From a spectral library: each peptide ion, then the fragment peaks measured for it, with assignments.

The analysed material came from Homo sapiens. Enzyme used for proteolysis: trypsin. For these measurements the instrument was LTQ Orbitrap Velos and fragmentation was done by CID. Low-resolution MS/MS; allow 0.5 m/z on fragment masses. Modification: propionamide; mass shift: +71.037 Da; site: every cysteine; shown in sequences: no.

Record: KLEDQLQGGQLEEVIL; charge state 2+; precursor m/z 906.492
614.3 <20> <b5>
663.1 <12>
720.4 <20>
727.5 <31> <b6>
728.4 <10> <b6 13C>
735.2 <39> <b13(2+)>
762.5 <13>
765.0 <29>
768.3 <9>
770.6 <15>
775.7 <34>
776.9 <9>
784.7 <100> <b14(2+)>
821.6 <16>
826.7 <13>
827.6 <16> <a7>
832.3 <32>
841.2 <88> <b15(2+)>
855.6 <25> <b7>
856.8 <21>
884.3 <10>
885.4 <35>
886.5 <11>
888.7 <12>
893.2 <10>
940.5 <14> <y9-NH3>
941.8 <9>
969.6 <14> <b9>
1085.8 <13> <y10>
1097.7 <9> <b10>
1197.8 <11>
1198.7 <10>
1210.7 <10> <b11>
1211.9 <10>
1324.8 <24>
1325.8 <11>
1339.9 <9> <b12>
1382.0 <15>
1552.9 <13> <y14-H2O>
1569.1 <14>
Match confidence: confident